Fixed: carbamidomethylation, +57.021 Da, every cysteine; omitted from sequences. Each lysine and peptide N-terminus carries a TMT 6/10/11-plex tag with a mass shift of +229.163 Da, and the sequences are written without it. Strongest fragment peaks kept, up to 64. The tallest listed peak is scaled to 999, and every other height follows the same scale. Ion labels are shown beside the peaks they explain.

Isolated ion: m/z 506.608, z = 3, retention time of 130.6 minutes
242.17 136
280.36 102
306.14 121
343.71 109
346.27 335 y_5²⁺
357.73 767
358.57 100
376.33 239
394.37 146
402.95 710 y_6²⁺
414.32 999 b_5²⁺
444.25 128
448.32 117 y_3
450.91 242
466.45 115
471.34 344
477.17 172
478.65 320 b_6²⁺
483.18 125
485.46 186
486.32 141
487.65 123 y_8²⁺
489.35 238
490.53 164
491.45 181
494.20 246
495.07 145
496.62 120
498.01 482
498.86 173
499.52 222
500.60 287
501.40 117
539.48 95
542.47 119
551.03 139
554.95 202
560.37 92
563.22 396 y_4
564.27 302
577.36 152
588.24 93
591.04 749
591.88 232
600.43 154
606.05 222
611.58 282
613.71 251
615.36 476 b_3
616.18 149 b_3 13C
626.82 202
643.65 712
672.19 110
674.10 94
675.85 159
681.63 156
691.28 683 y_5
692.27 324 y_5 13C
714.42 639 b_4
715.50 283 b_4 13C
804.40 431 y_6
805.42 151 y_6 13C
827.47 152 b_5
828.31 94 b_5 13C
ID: WQAVLQDCIR 99%
Molecular formula: C64[13C]4H109N18[15N]O18S; Intensity explained: 39%; Bond coverage: 6 of 9; From protein: Protein Niban 2 (NIBAN2, Q96TA1); Protein positions: 183-192; Measured neutral mass: 1516.802 Da; Order not shown by the fragments: W1-Q2, C8-R10

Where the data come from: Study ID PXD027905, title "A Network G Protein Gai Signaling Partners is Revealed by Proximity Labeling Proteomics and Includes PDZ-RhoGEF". The sample was obtained from Homo sapiens. Protein digestion was performed with trypsin. Instrument: Orbitrap Fusion, CID. MS2 resolution: low (0.5 m/z tolerance).